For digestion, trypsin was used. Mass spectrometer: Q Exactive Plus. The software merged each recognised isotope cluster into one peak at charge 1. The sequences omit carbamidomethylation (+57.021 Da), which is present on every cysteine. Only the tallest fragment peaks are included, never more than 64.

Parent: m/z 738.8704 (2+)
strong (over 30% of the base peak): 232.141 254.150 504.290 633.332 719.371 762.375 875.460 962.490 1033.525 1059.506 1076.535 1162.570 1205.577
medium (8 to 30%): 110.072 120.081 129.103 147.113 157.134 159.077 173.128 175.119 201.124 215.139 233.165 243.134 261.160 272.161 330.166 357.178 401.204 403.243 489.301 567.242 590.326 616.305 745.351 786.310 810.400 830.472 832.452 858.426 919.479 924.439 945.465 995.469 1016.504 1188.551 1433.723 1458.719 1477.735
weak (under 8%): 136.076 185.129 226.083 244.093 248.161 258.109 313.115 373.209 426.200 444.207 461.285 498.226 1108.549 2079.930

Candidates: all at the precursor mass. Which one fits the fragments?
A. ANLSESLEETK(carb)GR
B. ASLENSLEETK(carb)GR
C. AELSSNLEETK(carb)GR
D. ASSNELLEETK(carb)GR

B fits best. b and y ions that find a matching peak: 8 for A, 13 for B, 9 for C and 8 for D.

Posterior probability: 0.90
Identified fragments: 175.119 = y1 | 232.141 = y2 | 403.243 = y3 | 504.290 = y4 | 633.332 = y5 | 762.375 = y6 | 875.460 = y7 | 962.490 = y8 | 1076.535 = y9 | 1205.577 = y10 | 159.077 = b2 | 272.161 = b3 | 401.204 = b4 | 616.305 = y5-NH3 | 745.351 = y6-NH3 | 858.426 = y7-NH3 | 945.465 = y8-NH3 | 1059.506 = y9-NH3 | 1188.551 = y10-NH3 | 254.150 = b3-H2O | 373.209 = a4 | 173.128 = internal SL-CO | 201.124 = internal SL | 215.139 = internal LE-CO | 226.083 = internal EN-H2O | 243.134 = internal LE | 244.093 = internal EN | 330.166 = internal SLE | 357.178 = internal LEN | 444.207 = internal SLEN